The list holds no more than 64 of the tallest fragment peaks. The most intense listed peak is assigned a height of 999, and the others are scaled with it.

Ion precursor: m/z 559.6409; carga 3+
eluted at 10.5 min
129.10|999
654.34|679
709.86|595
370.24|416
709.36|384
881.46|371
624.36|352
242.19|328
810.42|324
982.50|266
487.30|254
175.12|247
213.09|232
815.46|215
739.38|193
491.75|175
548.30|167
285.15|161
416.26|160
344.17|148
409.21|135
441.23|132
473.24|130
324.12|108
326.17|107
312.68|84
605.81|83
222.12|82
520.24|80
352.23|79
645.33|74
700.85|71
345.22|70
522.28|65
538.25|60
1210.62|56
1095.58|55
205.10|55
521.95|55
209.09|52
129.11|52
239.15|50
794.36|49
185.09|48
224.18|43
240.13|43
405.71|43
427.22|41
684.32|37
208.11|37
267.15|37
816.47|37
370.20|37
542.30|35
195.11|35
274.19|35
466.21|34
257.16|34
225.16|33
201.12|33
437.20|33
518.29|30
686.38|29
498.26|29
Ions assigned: y1 +R at 175.12, y2 +V at 274.19, y3 +A at 345.22, y4 +A at 416.26, y5 +A at 487.30, y6 +H at 624.36, y6²⁺ at 312.68, y7 +D at 739.38, y7²⁺ at 370.20, y8 +A at 810.42, y8²⁺ at 405.71, y9 +A at 881.46, y9²⁺ at 441.23, y10 +T at 982.50, y10²⁺ at 491.75, y11 +L at 1095.58, y11²⁺ at 548.30, y12 +D at 1210.62, y12²⁺ at 605.81, y13²⁺ +P at 654.34, y15³⁺ +KQ at 521.95, b2 +IK at 242.19, b3 +Q at 370.24, y2-NH3 at 257.16, y13-H2O²⁺ at 645.33, y14-H2O²⁺ at 709.36, y14-NH3²⁺ at 709.86, b2-H2O at 224.18, b2-NH3 at 225.16, b3-H2O at 352.23, int PD-CO at 185.09, int PD at 213.09, int PDL at 326.17, int PDLT at 427.22, int PDLTA at 498.26, Imm-R at 129.11, y15³⁺ isotope at 522.28
Interpretation: IKQPDLTAADHAAAVR
Certainty: confident
Modifications: none | Monoisotopic mass: 1675.9006 Da | Precursor mass error: +0.2 ppm | Precursor neutral mass: 1675.901 Da

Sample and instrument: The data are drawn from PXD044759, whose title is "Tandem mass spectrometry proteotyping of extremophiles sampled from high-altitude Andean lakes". Sample details: organism: unclassified Chromatiaceae bacterium; strain: isolate SS13; material: cells. Proteolysis: trypsin. The experiment used Q Exactive HF as its mass spectrometer.